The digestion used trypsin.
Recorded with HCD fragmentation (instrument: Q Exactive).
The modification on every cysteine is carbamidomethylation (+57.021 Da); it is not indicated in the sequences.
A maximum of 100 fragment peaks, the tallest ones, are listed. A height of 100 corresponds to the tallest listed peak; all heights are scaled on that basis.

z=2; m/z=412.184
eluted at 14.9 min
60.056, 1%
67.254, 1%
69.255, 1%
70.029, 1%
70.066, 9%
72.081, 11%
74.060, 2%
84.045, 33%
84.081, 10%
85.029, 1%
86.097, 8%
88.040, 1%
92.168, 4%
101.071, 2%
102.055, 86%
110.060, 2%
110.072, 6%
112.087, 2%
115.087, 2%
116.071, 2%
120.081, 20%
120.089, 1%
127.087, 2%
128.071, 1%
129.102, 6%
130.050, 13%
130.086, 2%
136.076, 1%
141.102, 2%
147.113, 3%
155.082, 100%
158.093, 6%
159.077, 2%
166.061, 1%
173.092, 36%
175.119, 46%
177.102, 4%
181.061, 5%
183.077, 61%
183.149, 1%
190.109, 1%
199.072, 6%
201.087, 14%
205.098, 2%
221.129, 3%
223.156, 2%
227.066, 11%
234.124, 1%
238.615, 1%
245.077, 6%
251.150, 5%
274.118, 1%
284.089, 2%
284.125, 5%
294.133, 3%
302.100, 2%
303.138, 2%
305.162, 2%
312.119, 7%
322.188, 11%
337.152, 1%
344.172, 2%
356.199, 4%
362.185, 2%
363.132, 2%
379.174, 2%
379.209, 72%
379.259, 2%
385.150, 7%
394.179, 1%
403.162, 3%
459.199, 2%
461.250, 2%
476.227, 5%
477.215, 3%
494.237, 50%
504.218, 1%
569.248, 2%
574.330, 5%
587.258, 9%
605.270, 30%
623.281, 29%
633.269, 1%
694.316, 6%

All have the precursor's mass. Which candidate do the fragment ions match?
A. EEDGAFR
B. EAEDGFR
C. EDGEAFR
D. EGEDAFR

Answer: B
Tally of matched b and y ions: 3 for A, 7 for B, 5 for C and 3 for D.

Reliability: confident, 99%
Annotation: 102.06 [a1], 379.21 [y3], 183.08 [b2-H2O], 494.24 [y4], 175.12 [y1], 173.09 [a2], 84.05 [E-H2O immonium], 605.27 [y5-H2O], 623.28 [y5], 120.08 [F immonium], 201.09 [b2], 322.19 [y2], 227.07 [int ED-H2O], 312.12 [b3-H2O], 245.08 [int ED], 694.32 [y6], 158.09 [y1-NH3], 476.23 [y4-H2O], 177.10 [int GF-CO], 477.22 [y4-NH3], 284.09 [int EDG-H2O], 112.09 [R-NH3 immonium], 362.19 [y3-NH3], 305.16 [y2-NH3], 303.14 [y5-H2O^2], 302.10 [int EDG], 205.10 [int GF], 238.62 [y4-H2O^2], 88.04 [D immonium]